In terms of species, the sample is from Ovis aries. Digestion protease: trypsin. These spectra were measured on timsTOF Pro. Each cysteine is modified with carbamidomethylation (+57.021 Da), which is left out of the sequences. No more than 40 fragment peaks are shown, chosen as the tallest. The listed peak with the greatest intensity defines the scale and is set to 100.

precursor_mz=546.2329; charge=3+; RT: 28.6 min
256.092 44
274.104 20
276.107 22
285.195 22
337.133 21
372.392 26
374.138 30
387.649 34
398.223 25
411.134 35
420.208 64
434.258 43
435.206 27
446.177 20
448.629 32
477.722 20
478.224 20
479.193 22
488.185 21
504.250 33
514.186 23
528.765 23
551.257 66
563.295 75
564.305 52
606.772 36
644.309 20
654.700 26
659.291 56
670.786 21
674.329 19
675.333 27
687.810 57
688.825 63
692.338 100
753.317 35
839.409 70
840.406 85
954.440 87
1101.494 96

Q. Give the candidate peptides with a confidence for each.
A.
1. MMGSEFDFEEMKR	0.99

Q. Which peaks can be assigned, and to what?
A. GSE-H2O internal (256.092), GSE internal (274.104), y6++ (420.208), y3 (434.258), y7++ (477.722), y7++ 13C (478.224), y8++ (551.257), y4 (563.295), y9-H2O++ (606.772), y10++ (659.291), y5-H2O (674.329), y11++ (687.810), y5 (692.338), y12++ (753.317), y6 (839.409), y7 (954.440), y8 (1101.494)